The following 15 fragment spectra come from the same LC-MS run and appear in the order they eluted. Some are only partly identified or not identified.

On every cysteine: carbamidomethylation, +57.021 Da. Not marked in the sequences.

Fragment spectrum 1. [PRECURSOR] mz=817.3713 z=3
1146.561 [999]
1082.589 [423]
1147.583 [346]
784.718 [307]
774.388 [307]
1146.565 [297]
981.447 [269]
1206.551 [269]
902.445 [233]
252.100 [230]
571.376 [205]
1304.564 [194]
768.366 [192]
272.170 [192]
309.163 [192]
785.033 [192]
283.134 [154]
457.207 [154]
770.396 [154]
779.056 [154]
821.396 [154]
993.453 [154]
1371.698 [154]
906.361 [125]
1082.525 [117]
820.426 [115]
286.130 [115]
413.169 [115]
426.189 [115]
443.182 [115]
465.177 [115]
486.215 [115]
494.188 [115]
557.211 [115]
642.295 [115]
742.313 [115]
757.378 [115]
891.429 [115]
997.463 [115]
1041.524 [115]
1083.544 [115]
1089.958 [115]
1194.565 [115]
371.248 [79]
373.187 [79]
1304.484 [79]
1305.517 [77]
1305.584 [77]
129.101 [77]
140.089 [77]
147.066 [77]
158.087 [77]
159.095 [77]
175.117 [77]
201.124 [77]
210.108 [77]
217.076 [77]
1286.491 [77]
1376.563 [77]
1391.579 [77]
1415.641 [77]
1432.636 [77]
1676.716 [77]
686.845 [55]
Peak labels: y1 +R (175.117), y2 +P (272.170), y6 (774.388), y7 +Q (902.445), y9 +PF (1146.565), y11 +PQ (1371.698), y16++ (997.463), b6 (457.207), b8 +QG (642.295), b16 (1676.716), y6-NH3 (757.378), b11-H3PO4 (981.447), b13-H3PO4 (1206.551), b13-H2O (1286.491), parent-H3PO4+++ (784.718), QPF internal (373.187)
Best candidate: SGPGSAQGQQT[Phospho]PQPFQQQM[Oxidation]VPR
Reliability: 0.85
Competing matches: anything else (0.15)
Explained intensity: 29%
Measured neutral mass: 2449.092 Da
Order not shown by the fragments: S1-A6, Q7-G8, Q9-T11, P12-Q13, P14-F15, Q17-V20

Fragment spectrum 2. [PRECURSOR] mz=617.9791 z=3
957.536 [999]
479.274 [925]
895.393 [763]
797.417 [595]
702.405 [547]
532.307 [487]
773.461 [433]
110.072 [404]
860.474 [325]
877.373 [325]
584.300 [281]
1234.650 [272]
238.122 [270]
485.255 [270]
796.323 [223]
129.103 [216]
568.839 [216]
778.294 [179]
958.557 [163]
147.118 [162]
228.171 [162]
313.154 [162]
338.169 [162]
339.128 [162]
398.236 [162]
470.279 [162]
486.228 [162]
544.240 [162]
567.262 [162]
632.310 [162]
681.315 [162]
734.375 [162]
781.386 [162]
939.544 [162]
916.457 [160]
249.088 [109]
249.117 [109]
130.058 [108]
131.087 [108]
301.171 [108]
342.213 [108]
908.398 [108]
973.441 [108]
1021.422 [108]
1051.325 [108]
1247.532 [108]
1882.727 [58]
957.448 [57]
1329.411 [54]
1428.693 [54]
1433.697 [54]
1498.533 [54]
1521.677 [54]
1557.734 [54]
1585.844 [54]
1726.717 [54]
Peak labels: y5 (532.307), y7 +GL (702.405), y8 +A (773.461), y9 +S (860.474), y10 +P (957.536), y10++ (479.274), b3 +NVK (342.213), b7 (796.323), b8 +V (895.393), y1-H2O (129.103), b8-H3PO4 (797.417), b8-H2O (877.373), VK internal (228.171)
Best candidate: NVKS[Phospho]EASVPSAGLASNLK
Reliability: 0.85
Competing matches: anything else (0.15)
Explained intensity: 50%
Measured neutral mass: 1850.915 Da
Order not shown by the fragments: N1-K3, S4-S7, G12-L13, A14-K18

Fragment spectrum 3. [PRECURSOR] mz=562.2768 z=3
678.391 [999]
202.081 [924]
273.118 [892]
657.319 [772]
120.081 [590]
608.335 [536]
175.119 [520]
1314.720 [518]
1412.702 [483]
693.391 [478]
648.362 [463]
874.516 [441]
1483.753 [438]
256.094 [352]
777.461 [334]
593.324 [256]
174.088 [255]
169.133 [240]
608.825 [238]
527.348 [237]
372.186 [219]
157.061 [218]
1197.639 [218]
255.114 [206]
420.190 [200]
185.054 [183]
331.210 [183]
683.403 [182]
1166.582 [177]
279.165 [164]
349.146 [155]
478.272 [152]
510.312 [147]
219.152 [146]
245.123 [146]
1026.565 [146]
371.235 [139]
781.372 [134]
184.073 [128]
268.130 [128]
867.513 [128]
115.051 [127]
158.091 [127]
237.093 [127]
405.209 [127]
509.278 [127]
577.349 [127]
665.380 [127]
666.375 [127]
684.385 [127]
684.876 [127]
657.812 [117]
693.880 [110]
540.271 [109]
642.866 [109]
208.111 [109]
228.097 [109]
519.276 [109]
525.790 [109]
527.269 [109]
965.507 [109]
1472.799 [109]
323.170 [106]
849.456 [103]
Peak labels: y1 +R (175.119), y4 +PVR (527.348), y6 +SS[Phospho] (781.372), y8 +AL (965.507), y9++ +N (540.271), y10 +S (1166.582), y11++ +F (657.319), y12 +V (1412.702), y13 +A (1483.753), b2 +NS (202.081), b3 +A (273.118), b4 +V (372.186), y1-NH3 (158.091), y4-NH3 (510.312), y6-H3PO4 (683.403), y8-H3PO4 (867.513), y11-H3PO4++ (608.335), y12-H3PO4 (1314.720), y13-H3PO4++ (693.391), y14-H3PO4 (1472.799), b2-H2O (184.073), b2-NH3 (185.054), b3-NH3 (256.094), a2 (174.088), a3 (245.123), FSNA internal (420.190), immonium F (120.081)
Best candidate: NSAVFSNALSS[Phospho]PVRR
Reliability: 0.85
Competing matches: NSAVFSNALS[Phospho]SPVRR (0.15)
The site of the modification is ambiguous.
Explained intensity: 56%
Measured neutral mass: 1683.809 Da
Order not shown by the fragments: N1-S2, A8-L9, S10-S11, P12-R14

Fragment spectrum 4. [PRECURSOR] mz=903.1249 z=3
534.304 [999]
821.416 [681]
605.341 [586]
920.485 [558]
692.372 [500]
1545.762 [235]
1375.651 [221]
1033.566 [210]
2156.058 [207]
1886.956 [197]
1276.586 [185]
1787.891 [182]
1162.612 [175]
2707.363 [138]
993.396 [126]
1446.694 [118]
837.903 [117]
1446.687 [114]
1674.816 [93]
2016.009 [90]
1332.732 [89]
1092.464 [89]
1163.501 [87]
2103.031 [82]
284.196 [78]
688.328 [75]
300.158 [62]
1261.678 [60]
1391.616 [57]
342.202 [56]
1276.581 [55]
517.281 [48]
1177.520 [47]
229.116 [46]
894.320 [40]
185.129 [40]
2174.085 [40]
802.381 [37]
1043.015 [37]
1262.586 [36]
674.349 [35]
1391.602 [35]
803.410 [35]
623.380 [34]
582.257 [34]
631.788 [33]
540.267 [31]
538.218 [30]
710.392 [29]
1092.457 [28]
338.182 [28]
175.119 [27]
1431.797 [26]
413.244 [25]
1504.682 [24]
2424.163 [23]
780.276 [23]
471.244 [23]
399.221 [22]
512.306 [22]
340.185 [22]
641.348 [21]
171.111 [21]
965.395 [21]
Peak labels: y1 +R (175.119), y2 +Y (338.182), y4 +PV (534.304), y5 +A (605.341), y6 +S (692.372), y7 +E (821.416), y8 +V (920.485), y9 +L (1033.566), y9++ (517.281), y10 +E (1162.612), y11 +V (1261.678), y12 +A (1332.732), y13 +V (1431.797), y19++ (1043.015), y22 +PLE (2424.163), b2 +AL (185.129), b3 +V (284.196), b6 +PLE (623.380), b11 (1177.520), b12 +V (1276.581), b13 +V (1375.651), b14 +A (1446.687), b15 +V (1545.762), b16 +E (1674.816), b17 +L (1787.891), b18 +V (1886.956), b19 +E (2016.009), b20 +S (2103.031), b21 +A (2174.085), y7-H2O (803.410), b21-H2O (2156.058), parent (2707.363), AVE internal (300.158), PLE internal (340.185), VEL internal (342.202), ELVE internal (471.244)
Best candidate: ALVPLES[Phospho]SADNVVAVELVESAPVYR
Reliability: 0.50
Competing matches: ALVPLESS[Phospho]ADNVVAVELVESAPVYR (0.45)
The site of the modification is ambiguous.
Measured neutral mass: 2706.353 Da

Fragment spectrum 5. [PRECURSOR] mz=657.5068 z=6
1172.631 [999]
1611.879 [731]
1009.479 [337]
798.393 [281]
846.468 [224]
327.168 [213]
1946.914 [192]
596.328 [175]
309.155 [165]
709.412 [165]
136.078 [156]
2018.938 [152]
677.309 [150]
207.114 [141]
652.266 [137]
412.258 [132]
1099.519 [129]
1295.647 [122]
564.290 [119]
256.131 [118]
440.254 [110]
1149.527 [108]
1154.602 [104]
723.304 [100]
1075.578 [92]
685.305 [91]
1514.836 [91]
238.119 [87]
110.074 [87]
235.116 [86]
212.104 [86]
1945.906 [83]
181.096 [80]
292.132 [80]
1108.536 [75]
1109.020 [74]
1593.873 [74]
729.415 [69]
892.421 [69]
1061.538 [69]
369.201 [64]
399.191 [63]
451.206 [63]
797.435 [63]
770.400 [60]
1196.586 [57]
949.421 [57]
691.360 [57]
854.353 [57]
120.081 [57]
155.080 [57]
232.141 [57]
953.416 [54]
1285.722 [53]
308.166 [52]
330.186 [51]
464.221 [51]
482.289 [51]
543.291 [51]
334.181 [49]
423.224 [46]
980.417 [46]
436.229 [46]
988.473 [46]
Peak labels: y2 +GR (232.141), y3 +H (369.201), y4 +L (482.289), y5 +N (596.328), y6 +L (709.412), y7 +H (846.468), y9 +TQ (1075.578), y10 +P (1172.631), y11 +L (1285.722), y13++ +TA (729.415), y14 +G (1514.836), y15 +P (1611.879), b3 +AYG (292.132), b7 (685.305), b8 +L (798.393), b12 (1196.586), b13 +V (1295.647), b20 (1946.914), b21++ +A (1009.479), b23++ +PT (1108.536), y10-H2O (1154.602), y15-H2O (1593.873), y15-H2O++ (797.435), b23-H2O++ (1099.519), a2 (207.114), a8 (770.400), PGT-H2O internal (238.119), PGT internal (256.131), PTQ-H2O internal (309.155), PTQ internal (327.168), PVSD internal (399.191), QGHL internal (436.229), LPTQ internal (440.254), PTQHLN internal (691.360), immonium H (110.074), immonium Y (136.078)
Best candidate: AYGAQGHLPVSDVPHGSGTDAPTIPGTALPTQHLNLHGR
Reliability: 0.99
Explained intensity: 72%
Measured neutral mass: 3938.997 Da
Order not shown by the fragments: A1-G3, A4-H7, P9-D12, P14-D20, P22-T23, T27-A28, T31-Q32, G38-R39

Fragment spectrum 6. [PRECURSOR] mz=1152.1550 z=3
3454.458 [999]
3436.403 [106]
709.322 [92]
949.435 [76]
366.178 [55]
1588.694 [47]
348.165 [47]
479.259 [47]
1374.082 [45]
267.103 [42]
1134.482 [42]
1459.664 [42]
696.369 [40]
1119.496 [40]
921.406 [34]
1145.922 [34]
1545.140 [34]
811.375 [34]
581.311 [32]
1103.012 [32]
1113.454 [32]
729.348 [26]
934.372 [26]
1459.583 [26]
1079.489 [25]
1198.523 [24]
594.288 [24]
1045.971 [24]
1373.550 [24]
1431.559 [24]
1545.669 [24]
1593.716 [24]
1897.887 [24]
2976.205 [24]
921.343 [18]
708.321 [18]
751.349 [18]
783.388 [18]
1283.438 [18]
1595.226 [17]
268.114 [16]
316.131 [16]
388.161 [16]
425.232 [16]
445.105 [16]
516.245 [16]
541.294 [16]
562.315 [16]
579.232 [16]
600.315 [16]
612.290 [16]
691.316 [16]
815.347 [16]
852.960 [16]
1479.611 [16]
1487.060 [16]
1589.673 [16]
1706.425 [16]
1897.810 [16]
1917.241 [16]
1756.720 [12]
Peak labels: y6 (696.369), y7 +D (811.375), y14 (1588.694), y17 +PPD (1897.810), y17++ (949.435), y24++ (1373.550), y26 +DD (2976.205), y27++ +I (1545.140), b2 +EH (267.103), b3 +V (366.178), b4 +I (479.259), b5 +D (594.288), b6 +D (709.322), b8 +PD (921.406), y26-H2O++ (1479.611), y28-H3PO4++ (1545.669), b3-H2O (348.165), b6-H2O (691.316), b13-H3PO4 (1459.664), parent-H3PO4+++ (1119.496), parent (3454.458)
Best candidate: EHVIDDPDERPSS[Phospho]PPDGVEEFTDDDGTIYK
Reliability: 0.75
Competing matches: EHVIDDPDERPS[Phospho]SPPDGVEEFTDDDGTIYK (0.15)
The site of the modification is ambiguous.
Measured neutral mass: 3453.443 Da

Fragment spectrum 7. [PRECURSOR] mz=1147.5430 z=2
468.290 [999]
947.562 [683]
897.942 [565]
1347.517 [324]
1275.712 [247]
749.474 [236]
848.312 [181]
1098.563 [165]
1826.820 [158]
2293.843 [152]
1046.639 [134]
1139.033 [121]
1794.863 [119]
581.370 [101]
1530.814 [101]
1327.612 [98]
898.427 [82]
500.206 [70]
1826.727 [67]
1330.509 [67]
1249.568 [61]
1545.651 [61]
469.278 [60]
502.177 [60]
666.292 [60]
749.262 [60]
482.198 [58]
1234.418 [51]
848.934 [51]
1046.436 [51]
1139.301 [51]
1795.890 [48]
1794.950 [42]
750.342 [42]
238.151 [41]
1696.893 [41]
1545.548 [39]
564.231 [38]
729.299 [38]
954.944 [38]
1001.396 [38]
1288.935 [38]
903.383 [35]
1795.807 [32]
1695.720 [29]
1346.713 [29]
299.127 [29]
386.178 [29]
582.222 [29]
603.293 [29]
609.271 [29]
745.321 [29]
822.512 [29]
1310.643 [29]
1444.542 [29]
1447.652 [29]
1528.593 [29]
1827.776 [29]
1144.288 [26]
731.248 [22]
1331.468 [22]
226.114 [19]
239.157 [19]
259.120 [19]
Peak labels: y4 (468.290), y5 +L (581.370), y7 +PA (749.474), y9 +PT (947.562), y10 +V (1046.639), y13 +GGD (1275.712), y16 +PSA (1530.814), y18 +PS[Phospho] (1794.863), y18++ (897.942), b5 (500.206), b14 (1347.517), b16 +PT (1545.651), b19 +PAL (1826.820), y18-H3PO4 (1696.893), b5-H2O (482.198), b7-H3PO4 (666.292), b14-H3PO4 (1249.568), b14-NH3 (1330.509), b16-H3PO4 (1447.652), b16-NH3 (1528.593), b18-H2O (1695.720), parent-H3PO4++ (1098.563), parent-NH3++ (1139.033)
Best candidate: [Acetyl]-AANSNPS[Phospho]PSAGGDVPTPALPPVR
Reliability: 0.90
Explained intensity: 70%
Measured neutral mass: 2293.071 Da
Order not shown by the fragments: A1-N5, P6-S7, P8-A10, G11-D13, P15-T16, P17-A18, P20-R23

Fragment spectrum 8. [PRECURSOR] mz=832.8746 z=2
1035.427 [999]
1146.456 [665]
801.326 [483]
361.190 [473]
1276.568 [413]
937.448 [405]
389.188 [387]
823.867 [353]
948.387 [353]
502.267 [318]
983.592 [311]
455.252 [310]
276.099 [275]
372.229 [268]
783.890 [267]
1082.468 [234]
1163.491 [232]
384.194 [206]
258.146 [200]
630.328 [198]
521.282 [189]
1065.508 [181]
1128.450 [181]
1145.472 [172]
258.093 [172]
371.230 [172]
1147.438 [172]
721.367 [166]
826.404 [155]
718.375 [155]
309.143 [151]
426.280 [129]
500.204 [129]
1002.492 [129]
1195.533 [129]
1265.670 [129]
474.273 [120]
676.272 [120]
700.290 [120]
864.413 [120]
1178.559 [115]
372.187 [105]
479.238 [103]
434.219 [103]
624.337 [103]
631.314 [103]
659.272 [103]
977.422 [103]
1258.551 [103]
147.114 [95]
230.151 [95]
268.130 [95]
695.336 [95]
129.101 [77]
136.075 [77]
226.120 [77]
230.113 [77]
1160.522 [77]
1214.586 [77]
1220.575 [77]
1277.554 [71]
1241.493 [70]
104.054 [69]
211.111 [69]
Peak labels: y1 +K (147.114), y3 +PQ (372.229), y5 +M[Oxidation]T[Phospho] (700.290), y6 +T (801.326), y7 +F (948.387), y8 +S (1035.427), y9 +Q (1163.491), y10 +L (1276.568), y11++ +L (695.336), b3 +MSG (276.099), b4 +L (389.188), b5 +L (502.267), b6 +Q (630.328), b8 +SF (864.413), y1-H2O (129.101), y2-NH3 (258.146), y4-H3PO4 (455.252), y8-H3PO4 (937.448), y9-H3PO4 (1065.508), y9-H2O (1145.472), y9-NH3 (1146.456), y10-H2O (1258.551), y13-H3PO4++ (718.375), b3-H2O (258.093), b11-H3PO4 (1195.533), a4 (361.190), a5 (474.273), parent-H3PO4++ (783.890), parent-H2O++ (823.867), PQ internal (226.120), SGLL internal (371.230), immonium M (104.054)
Best candidate: MSGLLQSFTM[Oxidation]T[Phospho]PQK
Reliability: 0.95
Explained intensity: 68%
Measured neutral mass: 1663.735 Da
Order not shown by the fragments: M1-G3, M10-T11, P12-Q13

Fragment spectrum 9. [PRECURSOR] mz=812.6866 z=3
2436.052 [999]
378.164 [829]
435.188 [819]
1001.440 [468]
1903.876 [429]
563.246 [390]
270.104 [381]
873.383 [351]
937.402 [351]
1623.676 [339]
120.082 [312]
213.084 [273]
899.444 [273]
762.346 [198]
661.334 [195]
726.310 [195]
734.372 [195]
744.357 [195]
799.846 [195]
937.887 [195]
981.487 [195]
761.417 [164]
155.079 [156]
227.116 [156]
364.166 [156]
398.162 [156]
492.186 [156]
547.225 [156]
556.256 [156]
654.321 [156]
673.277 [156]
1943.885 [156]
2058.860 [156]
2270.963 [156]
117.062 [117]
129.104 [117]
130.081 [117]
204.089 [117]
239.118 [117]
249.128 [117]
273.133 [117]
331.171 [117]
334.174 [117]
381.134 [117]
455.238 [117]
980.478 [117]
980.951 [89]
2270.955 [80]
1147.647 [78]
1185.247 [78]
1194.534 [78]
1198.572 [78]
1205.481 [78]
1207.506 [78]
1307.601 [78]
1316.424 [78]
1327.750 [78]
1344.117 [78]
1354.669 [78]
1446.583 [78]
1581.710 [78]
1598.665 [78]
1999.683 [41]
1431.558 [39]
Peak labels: y3 +PDF (378.164), y4 +G (435.188), y5 +Q (563.246), b13++ (726.310), b14 +F (1598.665), b14++ (799.846), b15++ +F (873.383), b16++ +Q (937.402), b17++ +Q (1001.440), b18 +G (2058.860), b20 +PD (2270.963), b2-NH3 (227.116), b3-NH3 (364.166), b11-H3PO4++ (556.256), b17-H3PO4 (1903.876), b18-H3PO4++ (980.951), parent (2436.052), immonium F (120.082)
Best candidate: SRHPGGS[Phospho]THPDLEFFQQGPDF
Reliability: 0.45
Competing matches: SRHPGGST[Phospho]HPDLEFFQQGPDF (0.35); S[Phospho]RHPGGSTHPDLEFFQQGPDF (0.05)
The site of the modification is ambiguous.
Measured neutral mass: 2435.038 Da

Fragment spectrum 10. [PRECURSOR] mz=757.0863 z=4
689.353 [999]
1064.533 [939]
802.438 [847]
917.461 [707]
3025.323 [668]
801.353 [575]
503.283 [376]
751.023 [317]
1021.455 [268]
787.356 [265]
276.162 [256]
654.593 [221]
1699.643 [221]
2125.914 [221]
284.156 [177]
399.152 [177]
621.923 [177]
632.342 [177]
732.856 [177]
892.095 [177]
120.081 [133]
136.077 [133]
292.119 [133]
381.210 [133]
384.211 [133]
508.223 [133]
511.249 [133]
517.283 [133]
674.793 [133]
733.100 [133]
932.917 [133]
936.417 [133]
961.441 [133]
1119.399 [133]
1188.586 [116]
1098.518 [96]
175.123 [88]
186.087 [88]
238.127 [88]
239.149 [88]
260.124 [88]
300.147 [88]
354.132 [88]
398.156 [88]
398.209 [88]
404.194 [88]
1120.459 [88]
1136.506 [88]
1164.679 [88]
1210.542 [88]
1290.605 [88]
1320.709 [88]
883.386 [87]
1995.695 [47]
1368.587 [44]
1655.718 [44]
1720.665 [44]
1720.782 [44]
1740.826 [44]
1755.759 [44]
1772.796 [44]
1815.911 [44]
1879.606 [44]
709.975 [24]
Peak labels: y2 +TR (276.162), y4 +NL (503.283), y5 +E (632.342), y6 +G (689.353), y7 +L (802.438), y8 +D (917.461), y9 +F (1064.533), b3 +GGA (186.087), b10 (1119.399), b15 (1699.643), b17+++ +YV (654.593), b10-H3PO4 (1021.455), b15-H3PO4++ (801.353), b19-H3PO4 (2125.914), immonium F (120.081), immonium Y (136.077)
Best candidate: GGAS[Phospho]PPWRDDDRDGHYVFDLGENLTR
Reliability: 0.90
Explained intensity: 53%
Measured neutral mass: 3024.316 Da
Order not shown by the fragments: G1-A3, S4-D10, D11-H15, Y16-V17, N23-L24, T25-R26

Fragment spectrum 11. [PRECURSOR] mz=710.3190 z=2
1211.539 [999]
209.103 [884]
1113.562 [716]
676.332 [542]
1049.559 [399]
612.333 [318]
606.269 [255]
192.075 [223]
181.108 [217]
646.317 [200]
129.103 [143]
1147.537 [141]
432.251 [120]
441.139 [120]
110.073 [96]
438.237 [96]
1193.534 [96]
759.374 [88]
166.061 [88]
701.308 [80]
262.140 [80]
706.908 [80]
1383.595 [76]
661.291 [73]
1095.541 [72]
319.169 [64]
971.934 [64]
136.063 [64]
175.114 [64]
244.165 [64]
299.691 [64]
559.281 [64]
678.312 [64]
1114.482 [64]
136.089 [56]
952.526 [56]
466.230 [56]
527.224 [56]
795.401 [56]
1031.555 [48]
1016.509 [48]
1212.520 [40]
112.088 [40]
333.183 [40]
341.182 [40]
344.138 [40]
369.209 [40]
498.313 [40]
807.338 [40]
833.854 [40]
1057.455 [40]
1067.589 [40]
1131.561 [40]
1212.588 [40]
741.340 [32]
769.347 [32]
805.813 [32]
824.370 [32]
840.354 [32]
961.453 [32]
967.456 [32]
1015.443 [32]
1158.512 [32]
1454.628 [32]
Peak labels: y2 +DK (262.140), y4 +LG (432.251), y6 +PM[Oxidation] (676.332), y9 +SLT[Phospho] (1057.455), y10 +G (1114.482), y11 +P (1211.539), y11++ (606.269), b2 +AH (209.103), b11 (1158.512), y1-H2O (129.103), y6-CH4SO (612.333), y7-H3PO4 (759.374), y10-H3PO4 (1016.509), y11-H3PO4 (1113.562), y11-CH4SO (1147.537), y11-H2O (1193.534), a2 (181.108), parent-H2O++ (701.308), immonium H (110.073)
Best candidate: AHPGSLT[Phospho]PM[Oxidation]LGDK
Reliability: 0.85
Competing matches: AHPGS[Phospho]LTPM[Oxidation]LGDK (0.15)
The site of the modification is ambiguous.
Explained intensity: 62%
Measured neutral mass: 1418.623 Da
Order not shown by the fragments: A1-H2, S5-T7, P8-M9, L10-G11, D12-K13

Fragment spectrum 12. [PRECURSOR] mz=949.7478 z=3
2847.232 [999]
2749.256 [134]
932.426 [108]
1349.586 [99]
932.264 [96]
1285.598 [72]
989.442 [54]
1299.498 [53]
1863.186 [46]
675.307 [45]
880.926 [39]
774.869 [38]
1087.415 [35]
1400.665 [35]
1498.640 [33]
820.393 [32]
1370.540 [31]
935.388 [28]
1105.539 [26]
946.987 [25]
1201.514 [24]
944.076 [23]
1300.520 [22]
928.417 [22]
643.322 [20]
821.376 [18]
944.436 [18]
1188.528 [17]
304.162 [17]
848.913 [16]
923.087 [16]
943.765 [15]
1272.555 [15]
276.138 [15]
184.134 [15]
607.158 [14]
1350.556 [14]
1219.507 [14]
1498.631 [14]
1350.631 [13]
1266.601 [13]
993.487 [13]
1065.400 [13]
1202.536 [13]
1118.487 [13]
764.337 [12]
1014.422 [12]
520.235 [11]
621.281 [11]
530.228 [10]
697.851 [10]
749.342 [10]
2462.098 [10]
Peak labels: y2 +ER (304.162), y4 +SE (520.235), y5 +T (621.281), y6 +Q (749.342), y7 +A (820.393), y8 +D (935.388), y12 (1349.586), y12++ (675.307), y14++ +AK (774.869), y16++ +PD (880.926), b3 +AFG (276.138), b11 (1087.415), b13 +PD (1299.498), b14 +A (1370.540), b15 +K (1498.631), b20++ (1014.422), b25++ (1272.555), y12-CH4SO (1285.598), y16-CH4SO++ (848.913), y18-H3PO4++ (993.487), b11-H3PO4 (989.442), b13-H3PO4 (1201.514), b15-H3PO4 (1400.665), parent-CH4SO+++ (928.417), parent-NH3+++ (944.076), parent (2847.232), PM[Oxidation]GLD internal (530.228)
Best candidate: AFGASSAGDRS[Phospho]PDAKPM[Oxidation]GLDAQTSEER
Reliability: 0.70
Competing matches: AFGAS[Phospho]SAGDRSPDAKPM[Oxidation]GLDAQTSEER (0.10); AFGASS[Phospho]AGDRSPDAKPM[Oxidation]GLDAQTSEER (0.05)
The site of the modification is ambiguous.
Measured neutral mass: 2846.222 Da

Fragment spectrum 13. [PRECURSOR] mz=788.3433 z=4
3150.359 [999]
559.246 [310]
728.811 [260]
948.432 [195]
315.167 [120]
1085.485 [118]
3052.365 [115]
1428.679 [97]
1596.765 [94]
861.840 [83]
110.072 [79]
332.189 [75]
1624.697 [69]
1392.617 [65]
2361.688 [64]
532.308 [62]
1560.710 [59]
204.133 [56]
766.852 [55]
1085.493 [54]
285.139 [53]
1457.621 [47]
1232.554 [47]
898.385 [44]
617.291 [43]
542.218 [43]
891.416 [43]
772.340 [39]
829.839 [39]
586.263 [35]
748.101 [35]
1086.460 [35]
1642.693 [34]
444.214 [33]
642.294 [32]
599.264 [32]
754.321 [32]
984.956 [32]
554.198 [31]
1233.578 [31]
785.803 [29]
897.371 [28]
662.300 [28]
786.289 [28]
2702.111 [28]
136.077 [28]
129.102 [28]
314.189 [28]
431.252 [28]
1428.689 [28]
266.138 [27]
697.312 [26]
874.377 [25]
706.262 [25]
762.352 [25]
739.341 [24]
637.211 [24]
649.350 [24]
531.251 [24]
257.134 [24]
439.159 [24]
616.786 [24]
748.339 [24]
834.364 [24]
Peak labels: y2 +GK (204.133), y3 +Q (332.189), y5 +TV (532.308), y7 +DD (762.352), y8 +E (891.416), y9 +G (948.432), y10 +H (1085.485), y11 +F (1232.554), y11++ (616.786), y13 +PV (1428.679), y15 +PA (1596.765), b4 (444.214), b5 +D (559.246), b10++ (586.263), b15++ (861.840), y1-H2O (129.102), y3-NH3 (315.167), y8-NH3 (874.377), b5-NH3 (542.218), b7-CH4SO (739.341), b13-H3PO4++ (728.811), b15-H3PO4 (1624.697), b24-H2O (2702.111), a5 (531.251), parent-CH4SO++++ (772.340), parent (3150.359), HGED internal (439.159), immonium H (110.072)
Best candidate: RSAEDM[Oxidation]PPRDSES[Phospho]PAPVFHGEDDTVQGK
Reliability: 0.75
Competing matches: RSAEDM[Oxidation]PPRDS[Phospho]ESPAPVFHGEDDTVQGK (0.10)
The site of the modification is ambiguous.
Measured neutral mass: 3149.344 Da

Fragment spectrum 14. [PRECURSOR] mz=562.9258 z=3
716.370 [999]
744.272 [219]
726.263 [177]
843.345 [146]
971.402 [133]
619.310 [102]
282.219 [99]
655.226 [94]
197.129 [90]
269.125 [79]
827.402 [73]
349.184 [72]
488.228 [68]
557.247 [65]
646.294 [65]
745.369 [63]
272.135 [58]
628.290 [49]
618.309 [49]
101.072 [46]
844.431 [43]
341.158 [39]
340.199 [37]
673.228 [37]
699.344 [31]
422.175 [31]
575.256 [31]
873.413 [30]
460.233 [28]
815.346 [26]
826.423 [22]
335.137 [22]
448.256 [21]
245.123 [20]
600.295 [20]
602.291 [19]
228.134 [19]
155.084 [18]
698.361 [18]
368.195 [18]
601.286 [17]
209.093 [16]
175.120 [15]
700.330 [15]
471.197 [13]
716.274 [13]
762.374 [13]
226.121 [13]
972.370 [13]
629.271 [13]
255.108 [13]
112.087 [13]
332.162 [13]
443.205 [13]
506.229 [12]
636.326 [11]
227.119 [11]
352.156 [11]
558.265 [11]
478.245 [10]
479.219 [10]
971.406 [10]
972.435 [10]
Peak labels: y1 +R (175.120), y3 +SS (349.184), y4 +V (448.256), y6 +GN (619.310), y7 +P (716.370), y8 +Q (844.431), b2 +RD (272.135), b5 +S[Phospho]FS (673.228), b6 +A (744.272), b7 +V (843.345), b7++ (422.175), b8 +Q (971.402), y2-NH3 (245.123), y3-NH3 (332.162), y6-NH3 (602.291), y7-H2O (698.361), y7-NH3 (699.344), y8-H2O (826.423), y8-NH3 (827.402), b2-NH3 (255.108), b3-H3PO4 (341.158), b4-H3PO4 (488.228), b5-H3PO4 (575.256), b5-H2O (655.226), b6-H3PO4 (646.294), b6-H2O (726.263), b7-H3PO4 (745.369), b8-H3PO4 (873.413), a6 (716.274), a7 (815.346), parent-NH3+++ (557.247), PG internal (155.084), QP internal (226.121), VQ internal (228.134), PGN internal (269.125), PGNV internal (368.195), immonium Q (101.072), immonium R-NH3 (112.087)
Best candidate: RDS[Phospho]FSAVQPGNVSSR
Reliability: 0.98
Explained intensity: 83%
Measured neutral mass: 1685.756 Da
Order not shown by the fragments: R1-D2, S3-S5, G10-N11

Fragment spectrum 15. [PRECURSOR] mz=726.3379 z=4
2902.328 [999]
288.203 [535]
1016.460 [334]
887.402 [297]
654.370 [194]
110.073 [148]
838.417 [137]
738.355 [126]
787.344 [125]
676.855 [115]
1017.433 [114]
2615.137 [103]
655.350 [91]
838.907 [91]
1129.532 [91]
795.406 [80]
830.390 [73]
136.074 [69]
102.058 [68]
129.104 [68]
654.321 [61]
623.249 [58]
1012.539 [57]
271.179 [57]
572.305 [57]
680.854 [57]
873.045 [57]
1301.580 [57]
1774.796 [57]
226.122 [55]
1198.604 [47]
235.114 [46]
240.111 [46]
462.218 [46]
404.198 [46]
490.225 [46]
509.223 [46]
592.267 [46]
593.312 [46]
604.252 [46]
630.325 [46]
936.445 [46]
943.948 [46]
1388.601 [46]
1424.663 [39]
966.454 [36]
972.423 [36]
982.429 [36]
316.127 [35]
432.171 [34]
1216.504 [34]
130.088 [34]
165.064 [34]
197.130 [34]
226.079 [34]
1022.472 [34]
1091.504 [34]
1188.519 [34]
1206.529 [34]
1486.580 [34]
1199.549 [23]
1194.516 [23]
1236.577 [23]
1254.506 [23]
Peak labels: y2 +IR (288.203), y6 (654.370), y13++ (787.344), y16++ +LSL (943.948), b5 (572.305), b7 +EE (830.390), b8 +G (887.402), b9 +E (1016.460), b10 +L (1129.532), b23 (2615.137), y2-NH3 (271.179), y13-H3PO4++ (738.355), y15-H3PO4++ (838.417), b11-NH3 (1199.549), parent (2902.328), immonium H (110.073)
Best candidate: KVENTEEGELSLDSQEHRS[Phospho]PGPDIR
Reliability: 0.70
Competing matches: KVENTEEGELSLDS[Phospho]QEHRSPGPDIR (0.20)
The site of the modification is ambiguous.
Measured neutral mass: 2901.322 Da

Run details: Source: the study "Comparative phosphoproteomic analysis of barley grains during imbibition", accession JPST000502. The study asks how after-ripening, which reduces grain dormancy, changes phosphosignaling in barley embryos during water imbibition. Freshly harvested and after-ripened half-grains were imbibed for 0, 1, 3 and 10 h, and the phosphoproteomes of the dissected embryos were compared. Sample conditions: organism: Hordeum vulgare; strain: Golden Promise; material: embryo; extract: phosphopeptide enrichment (HAMMOC, titania). Peptides were generated by digestion with trypsin. Spectra from TripleTOF 5600.